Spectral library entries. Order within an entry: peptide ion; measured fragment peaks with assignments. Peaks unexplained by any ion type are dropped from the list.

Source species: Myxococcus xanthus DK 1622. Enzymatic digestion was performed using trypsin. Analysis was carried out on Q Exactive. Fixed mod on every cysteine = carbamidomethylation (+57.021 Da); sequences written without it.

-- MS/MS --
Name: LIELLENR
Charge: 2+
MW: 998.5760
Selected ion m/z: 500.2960
• (84.0452, 46) <immonium E-H2O>
• (86.0972, 1000) <immonium L/I>
• (102.0558, 31) <immonium E>
• (112.0872, 25) <immonium R-NH3>
• (158.0927, 20) <y1-NH3+>
• (175.1191, 124) <y1+>
• (199.1806, 395) <a2+>
• (215.1395, 39) <IE-CO internal>
• (225.1236, 27) <IE-H2O internal>
• (227.1754, 133) <b2+>
• (243.1335, 44) <IE internal>
• (289.1615, 71) <y2+>
• (356.2177, 42) <b3+>
• (418.2044, 44) <y3+>
• (531.2878, 61) <y4+>
• (644.3748, 86) <y5+>
• (755.3995, 30) <y6-H2O+>
• (773.4146, 253) <y6+>
• (886.5000, 47) <y7+>
Confidence: 99%

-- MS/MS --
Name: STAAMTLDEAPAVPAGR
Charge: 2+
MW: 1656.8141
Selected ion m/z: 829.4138
• (141.1026, 74) <AP-CO internal>
• (169.0968, 121) <AP internal>
• (171.0763, 116) <b2-H2O+>
• (175.1190, 119) <y1+>
• (189.0874, 38) <b2+>
• (226.1187, 45) <PAG internal>
• (240.1344, 112) <APA internal>
• (242.1134, 251) <b3-H2O+>
• (244.1299, 41) <TAA internal>
• (260.1238, 265) <b3+>
• (304.1327, 38) <AMT internal>
• (313.1516, 75) <b4-H2O+>
• (331.1606, 314) <b4+>
• (339.2021, 46) <APAV internal>
• (369.1797, 47) <EAPA internal>
• (375.1678, 65) <TAAM internal>
• (383.2041, 82) <y4-NH3+>
• (400.2269, 1000) <y4+>
• (444.1913, 57) <b5-H2O+>
• (462.2014, 46) <b5+>
• (545.2356, 89) <b6-H2O+>
• (563.2504, 40) <b6+>
• (658.3202, 48) <b7-H2O+>
• (667.3887, 779) <y7+>
• (738.4265, 316) <y8+>
• (867.4682, 230) <y9+>
• (982.4953, 494) <y10+>
• (1095.5785, 313) <y11+>
• (1196.6273, 367) <y12+>
• (1327.6698, 130) <y13+>
Confidence: 99%